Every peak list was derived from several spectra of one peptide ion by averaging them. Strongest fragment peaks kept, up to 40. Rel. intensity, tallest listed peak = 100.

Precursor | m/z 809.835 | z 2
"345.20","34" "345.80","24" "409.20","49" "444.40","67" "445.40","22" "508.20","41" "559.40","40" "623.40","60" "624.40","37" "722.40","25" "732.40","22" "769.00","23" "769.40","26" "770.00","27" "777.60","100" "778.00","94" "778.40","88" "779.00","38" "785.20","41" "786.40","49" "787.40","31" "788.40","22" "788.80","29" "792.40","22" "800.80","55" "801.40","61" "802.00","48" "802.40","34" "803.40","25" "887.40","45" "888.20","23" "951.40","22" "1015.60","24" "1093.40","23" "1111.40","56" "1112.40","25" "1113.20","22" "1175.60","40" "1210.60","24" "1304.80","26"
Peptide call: WGAEC(+57.02)QTYDVSM(+15.99)R, 0.99
Modified residues: carbamidomethylation on C5 and oxidation on M12 | Formula: C67H99N19O24S2 | Calculated monoisotopic mass: 1617.6552 Da | Matched intensity: 42% | Cleavages seen: 8 of 12 | Order not fixed by the main ion series: W1-A3, S11-R13
Ions assigned:
409.20 y3
444.40 y7(2+) or b4
508.20 y4
623.40 y5
732.40 b6
769.40 y6-NH3
786.40 y6
787.40 y6+i
800.80 precursor-H2O(2+)
887.40 y7
1015.60 y8
1093.40 b9-H2O
1111.40 b9
1112.40 b9+i
1175.60 y9
1210.60 b10
1304.80 y10

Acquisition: In terms of species, the sample is from Danio rerio. Fragmentation technique: CID. Expect fragment mass errors of up to 0.5 m/z.